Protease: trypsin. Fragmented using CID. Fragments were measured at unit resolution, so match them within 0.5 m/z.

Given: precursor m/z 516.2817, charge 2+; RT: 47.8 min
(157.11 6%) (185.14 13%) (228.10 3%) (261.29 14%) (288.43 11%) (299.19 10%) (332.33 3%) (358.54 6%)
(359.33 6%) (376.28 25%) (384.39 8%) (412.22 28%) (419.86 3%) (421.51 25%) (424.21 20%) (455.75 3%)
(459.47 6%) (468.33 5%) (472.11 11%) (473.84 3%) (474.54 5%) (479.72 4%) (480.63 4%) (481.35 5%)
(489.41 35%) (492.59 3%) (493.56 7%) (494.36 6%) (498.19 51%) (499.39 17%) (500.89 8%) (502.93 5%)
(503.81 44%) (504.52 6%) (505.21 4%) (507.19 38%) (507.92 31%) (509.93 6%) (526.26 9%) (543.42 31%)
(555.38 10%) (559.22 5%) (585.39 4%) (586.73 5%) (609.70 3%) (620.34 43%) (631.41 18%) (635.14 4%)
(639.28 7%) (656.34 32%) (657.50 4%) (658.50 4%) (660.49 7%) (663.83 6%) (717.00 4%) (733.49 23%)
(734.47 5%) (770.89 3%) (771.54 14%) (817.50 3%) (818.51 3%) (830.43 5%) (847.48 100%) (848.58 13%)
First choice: AINLMIDNK
Probability: 99%
Modified residues: none
Elemental formula: C44H78N12O14S
Monoisotopic mass: 1030.5481 Da
Matched intensity: 56%
Bond coverage: 6 of 8
Organism: Butyrivibrio fibrisolvens
Precursor neutral mass: 1030.549 Da
Order not shown by the fragments: A1-I2, N8-K9
Fragment assignments: a2+ (157.11), b2+ (185.14), y2+ (261.29), b3+ (299.19), y3+ (376.28), a4+ (384.39), b4+ (412.22), y7++ (424.21), y4+ (489.41), p-H2O++ (507.19), b5-NH3+ (526.26), b5+ (543.42), y5+ (620.34), b6+ (656.34), b6+ isotope (657.50), y6+ (733.49), y6+ isotope (734.47), b7+ (771.54), y7-NH3+ (830.43), y7+ (847.48), y7+ isotope (848.58)